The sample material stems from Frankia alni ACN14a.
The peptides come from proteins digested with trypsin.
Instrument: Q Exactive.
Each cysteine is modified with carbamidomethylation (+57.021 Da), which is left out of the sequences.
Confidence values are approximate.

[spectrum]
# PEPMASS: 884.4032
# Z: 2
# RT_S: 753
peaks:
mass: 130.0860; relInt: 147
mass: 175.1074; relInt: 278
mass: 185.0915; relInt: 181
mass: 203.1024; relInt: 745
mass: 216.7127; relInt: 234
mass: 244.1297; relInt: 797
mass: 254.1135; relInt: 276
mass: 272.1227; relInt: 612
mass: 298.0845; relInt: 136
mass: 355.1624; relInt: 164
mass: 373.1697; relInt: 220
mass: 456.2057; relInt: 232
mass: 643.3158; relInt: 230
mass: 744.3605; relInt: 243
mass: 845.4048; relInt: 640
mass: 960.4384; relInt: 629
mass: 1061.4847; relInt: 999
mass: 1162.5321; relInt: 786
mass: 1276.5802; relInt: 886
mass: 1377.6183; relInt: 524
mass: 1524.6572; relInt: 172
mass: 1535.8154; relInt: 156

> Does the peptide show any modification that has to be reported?
No, none.

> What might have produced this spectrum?
TTSTTNTTDTTQRDPAG
Certainty: 99%
Other candidates: none

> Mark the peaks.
{"y10": 1061.4847, "y12": 1276.5802, "y3": 244.1297, "y11": 1162.5321, "b2": 203.1024, "y8": 845.4048, "y9": 960.4384, "b3-H2O": 272.1227, "y13": 1377.6183, "a2": 175.1074, "y7": 744.3605, "y6": 643.3158, "b4-H2O": 373.1697, "b2-H2O": 185.0915, "b14": 1524.6572}